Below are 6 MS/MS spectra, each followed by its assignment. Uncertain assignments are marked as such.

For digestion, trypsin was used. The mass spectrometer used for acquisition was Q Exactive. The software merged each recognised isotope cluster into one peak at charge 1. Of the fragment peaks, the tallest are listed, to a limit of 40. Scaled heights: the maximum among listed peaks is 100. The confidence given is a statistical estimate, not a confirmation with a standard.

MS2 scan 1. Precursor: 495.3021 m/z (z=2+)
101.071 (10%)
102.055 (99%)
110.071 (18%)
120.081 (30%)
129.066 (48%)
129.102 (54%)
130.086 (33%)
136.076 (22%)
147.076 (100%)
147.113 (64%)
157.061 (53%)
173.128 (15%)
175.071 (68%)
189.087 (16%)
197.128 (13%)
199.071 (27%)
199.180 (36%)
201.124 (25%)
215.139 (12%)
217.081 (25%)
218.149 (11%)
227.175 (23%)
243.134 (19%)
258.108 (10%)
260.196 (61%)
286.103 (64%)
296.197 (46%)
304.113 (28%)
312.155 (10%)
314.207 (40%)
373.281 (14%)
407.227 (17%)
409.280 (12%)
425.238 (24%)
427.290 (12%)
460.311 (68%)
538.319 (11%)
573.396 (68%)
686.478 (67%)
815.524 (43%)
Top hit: SSELLSILK
Conf.: 0.90
Fragment ions: 102.06 imm E | 129.10 y1-H2O | 130.09 y1-NH3 | 147.08 a2 | 147.11 y1 | 157.06 b2-H2O | 173.13 int. LS-CO | 175.07 b2 | 189.09 int. SE-CO | 199.07 int. SE-H2O | 199.18 int. LL-CO | 201.12 int. LS | 215.14 int. EL-CO | 217.08 int. SE | 227.18 int. LL | 243.13 int. EL | 260.20 y2 | 286.10 b3-H2O | 296.20 int. LLS-H2O | 304.11 b3 | 314.21 int. LLS | 373.28 y3 | 427.29 int. LLSI | 460.31 y4 | 573.40 y5 | 686.48 y6 | 815.52 y7

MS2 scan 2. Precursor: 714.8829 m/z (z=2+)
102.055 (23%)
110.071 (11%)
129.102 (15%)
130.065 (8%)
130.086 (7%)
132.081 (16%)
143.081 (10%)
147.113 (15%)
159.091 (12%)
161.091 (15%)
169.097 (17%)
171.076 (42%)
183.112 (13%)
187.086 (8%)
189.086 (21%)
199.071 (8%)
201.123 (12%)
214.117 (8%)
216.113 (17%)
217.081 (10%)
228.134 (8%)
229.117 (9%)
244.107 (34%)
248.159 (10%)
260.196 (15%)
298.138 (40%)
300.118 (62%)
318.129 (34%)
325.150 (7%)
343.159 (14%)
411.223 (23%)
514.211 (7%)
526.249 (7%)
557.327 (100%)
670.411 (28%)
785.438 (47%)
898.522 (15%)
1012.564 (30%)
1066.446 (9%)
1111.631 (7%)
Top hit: no confident match

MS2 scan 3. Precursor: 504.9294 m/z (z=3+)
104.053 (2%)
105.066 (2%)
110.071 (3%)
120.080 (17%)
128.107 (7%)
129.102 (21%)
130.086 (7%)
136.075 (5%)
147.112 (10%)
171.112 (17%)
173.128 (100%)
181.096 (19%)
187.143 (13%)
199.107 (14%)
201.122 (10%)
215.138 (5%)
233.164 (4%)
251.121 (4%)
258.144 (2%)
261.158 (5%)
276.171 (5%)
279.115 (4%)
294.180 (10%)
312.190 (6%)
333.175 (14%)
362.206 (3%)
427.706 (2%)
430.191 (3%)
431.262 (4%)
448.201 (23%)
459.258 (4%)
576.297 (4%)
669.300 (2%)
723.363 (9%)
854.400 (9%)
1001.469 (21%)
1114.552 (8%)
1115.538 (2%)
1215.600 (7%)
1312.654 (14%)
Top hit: SIPTLFMFKN[Deamidated]GEK
Conf.: 0.99
Fragment ions: 104.05 imm M | 120.08 imm F | 129.10 y1-H2O | 130.09 y1-NH3 | 147.11 y1 | 171.11 int. PT-CO | 173.13 a2 | 181.10 int. PT-H2O | 187.14 int. TL-CO | 199.11 int. PT | 201.12 b2 | 215.14 int. TL | 233.16 int. LF-CO | 251.12 int. FM-CO | 258.14 y2-H2O | 261.16 int. LF | 276.17 int. FK | 279.12 int. FM | 294.18 int. IPT-H2O | 312.19 int. IPT | 333.18 y3 | 362.21 int. TLF | 427.71 y7++ | 430.19 y4-H2O | 448.20 y4 | 459.26 int. PTLF | 576.30 y5 | 723.36 y6 | 854.40 y7 | 1001.47 y8 | 1114.55 y9 | 1215.60 y10 | 1312.65 y11

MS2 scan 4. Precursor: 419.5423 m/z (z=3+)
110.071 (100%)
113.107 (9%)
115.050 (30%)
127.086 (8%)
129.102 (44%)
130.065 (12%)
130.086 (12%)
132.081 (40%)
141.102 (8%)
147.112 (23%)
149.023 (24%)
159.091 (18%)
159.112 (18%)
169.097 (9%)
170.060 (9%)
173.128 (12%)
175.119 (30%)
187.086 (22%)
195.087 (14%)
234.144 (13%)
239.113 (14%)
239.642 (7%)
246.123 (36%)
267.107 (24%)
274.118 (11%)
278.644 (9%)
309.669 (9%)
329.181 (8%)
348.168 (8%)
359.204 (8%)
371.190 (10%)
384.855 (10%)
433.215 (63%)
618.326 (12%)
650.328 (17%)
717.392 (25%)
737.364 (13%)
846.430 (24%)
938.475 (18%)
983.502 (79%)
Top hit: SWHEVK[Carbamidomethyl]GNSR
Conf.: 0.75
Fragment ions: 110.07 imm H | 159.09 imm W | 175.12 y1 | 239.11 int. HE-CO | 246.12 a2 | 267.11 int. HE | 274.12 b2 | 309.67 y5++ | 359.20 y6++ | 433.22 y4 | 618.33 y5 | 717.39 y6 | 846.43 y7 | 983.50 y8

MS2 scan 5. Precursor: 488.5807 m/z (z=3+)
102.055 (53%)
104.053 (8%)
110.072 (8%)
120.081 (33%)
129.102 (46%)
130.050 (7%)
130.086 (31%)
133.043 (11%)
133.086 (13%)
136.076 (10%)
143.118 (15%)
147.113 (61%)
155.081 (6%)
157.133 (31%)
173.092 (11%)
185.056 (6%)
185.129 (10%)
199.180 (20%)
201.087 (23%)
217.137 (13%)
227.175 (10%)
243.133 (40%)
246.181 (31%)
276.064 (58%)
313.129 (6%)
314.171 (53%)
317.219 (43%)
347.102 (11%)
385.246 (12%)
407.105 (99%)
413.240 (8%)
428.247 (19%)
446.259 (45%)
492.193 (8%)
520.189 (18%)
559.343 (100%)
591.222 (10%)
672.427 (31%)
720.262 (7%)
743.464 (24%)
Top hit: C[Carbamidomethyl]DMIAEAIIEAVK isolated at M+1
Conf.: 0.99
Fragment ions: 102.06 imm E | 104.05 imm M | 129.10 y1-H2O | 130.09 y1-NH3 | 133.04 a1 | 147.11 y1 | 157.13 int. IA-CO | 173.09 int. AE-CO | 185.13 int. IA | 199.18 int. II-CO | 201.09 int. AE | 227.18 int. II | 243.13 int. IE | 246.18 y2 | 276.06 b2 | 314.17 int. IAE | 317.22 y3 | 407.11 b3 | 413.24 int. IEAV | 428.25 y4-H2O | 446.26 y4 | 492.19 a4 | 520.19 b4 | 559.34 y5 | 591.22 b5 | 672.43 y6 | 720.26 b6 | 743.46 y7

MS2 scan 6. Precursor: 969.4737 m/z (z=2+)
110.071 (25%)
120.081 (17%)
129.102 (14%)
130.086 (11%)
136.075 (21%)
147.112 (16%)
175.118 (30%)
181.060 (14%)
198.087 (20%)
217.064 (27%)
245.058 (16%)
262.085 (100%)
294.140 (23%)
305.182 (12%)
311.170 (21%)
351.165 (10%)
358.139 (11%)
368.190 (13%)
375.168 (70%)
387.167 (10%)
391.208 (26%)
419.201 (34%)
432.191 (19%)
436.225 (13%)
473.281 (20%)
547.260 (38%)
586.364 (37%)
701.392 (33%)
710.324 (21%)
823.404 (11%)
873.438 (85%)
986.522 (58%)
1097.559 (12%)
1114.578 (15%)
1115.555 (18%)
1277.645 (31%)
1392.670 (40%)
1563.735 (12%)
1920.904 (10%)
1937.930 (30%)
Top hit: M[Oxidation]NLGLDYQLGDDINALR isolated at M+1
Conf.: 0.99
Fragment ions: 136.08 imm Y | 175.12 y1 | 198.09 b2-CH4SO | 245.06 b2-NH3 | 262.09 b2 | 311.17 b3-CH4SO | 358.14 b3-NH3 | 368.19 b4-CH4SO | 375.17 b3 | 432.19 b4 | 473.28 y4 | 586.36 y5 | 701.39 y6 | 873.44 y8 | 986.52 y9 | 1097.56 y10-NH3 | 1114.58 y10 | 1277.65 y11 | 1392.67 y12